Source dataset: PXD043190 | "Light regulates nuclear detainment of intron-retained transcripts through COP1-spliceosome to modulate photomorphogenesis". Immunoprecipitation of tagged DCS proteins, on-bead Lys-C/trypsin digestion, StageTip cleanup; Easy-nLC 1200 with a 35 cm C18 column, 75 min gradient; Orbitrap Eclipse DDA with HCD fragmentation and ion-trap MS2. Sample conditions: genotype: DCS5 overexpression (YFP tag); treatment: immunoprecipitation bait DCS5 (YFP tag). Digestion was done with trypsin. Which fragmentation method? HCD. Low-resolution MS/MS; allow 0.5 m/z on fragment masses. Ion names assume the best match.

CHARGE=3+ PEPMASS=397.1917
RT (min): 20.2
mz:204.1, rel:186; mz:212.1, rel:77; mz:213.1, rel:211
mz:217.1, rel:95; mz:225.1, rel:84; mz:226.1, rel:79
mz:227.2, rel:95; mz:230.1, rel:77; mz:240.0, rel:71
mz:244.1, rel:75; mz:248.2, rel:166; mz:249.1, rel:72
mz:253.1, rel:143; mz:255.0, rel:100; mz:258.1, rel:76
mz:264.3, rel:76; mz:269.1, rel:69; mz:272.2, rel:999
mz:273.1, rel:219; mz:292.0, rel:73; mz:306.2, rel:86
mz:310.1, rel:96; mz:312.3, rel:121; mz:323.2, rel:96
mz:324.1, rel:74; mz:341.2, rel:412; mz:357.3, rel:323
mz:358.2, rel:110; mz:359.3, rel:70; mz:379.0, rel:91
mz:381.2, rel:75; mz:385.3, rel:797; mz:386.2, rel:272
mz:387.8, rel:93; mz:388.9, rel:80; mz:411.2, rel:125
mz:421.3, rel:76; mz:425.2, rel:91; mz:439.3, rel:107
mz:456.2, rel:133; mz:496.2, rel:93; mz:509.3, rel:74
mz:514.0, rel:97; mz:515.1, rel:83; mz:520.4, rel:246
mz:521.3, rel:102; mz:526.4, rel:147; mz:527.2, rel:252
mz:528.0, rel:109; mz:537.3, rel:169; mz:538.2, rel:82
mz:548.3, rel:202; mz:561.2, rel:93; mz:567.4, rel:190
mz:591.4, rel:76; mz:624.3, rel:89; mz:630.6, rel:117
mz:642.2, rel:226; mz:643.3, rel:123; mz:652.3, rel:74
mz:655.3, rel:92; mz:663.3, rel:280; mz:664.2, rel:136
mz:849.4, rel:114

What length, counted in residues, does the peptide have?
It contains 10 residues.

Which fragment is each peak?
y2 (204.1) | y3 (341.2) | y4 (456.2) | y5 (527.2) | y5++ (264.3) | y6 (642.2) | b2 (272.2) | b3 (385.3) | b4 (548.3) | b5 (663.3) | b7 (849.4) | b7++ (425.2) | a2 (244.1) | a3 (357.3) | y3-H2O or b5-H2O++ (323.2) | b3 iso1 (386.2) | y6 iso1 (643.3) | b5 iso1 (664.2)

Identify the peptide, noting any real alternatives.
RDLYDADHGK (prob. 99%)

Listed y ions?
y2, y3, y4, y5 and y6.

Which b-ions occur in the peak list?
b2, b3, b4, b5 and b7.

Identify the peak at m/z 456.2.
m/z 456.2 is assigned as y4, that is, the last 4 residues (DHGK), charge 1+.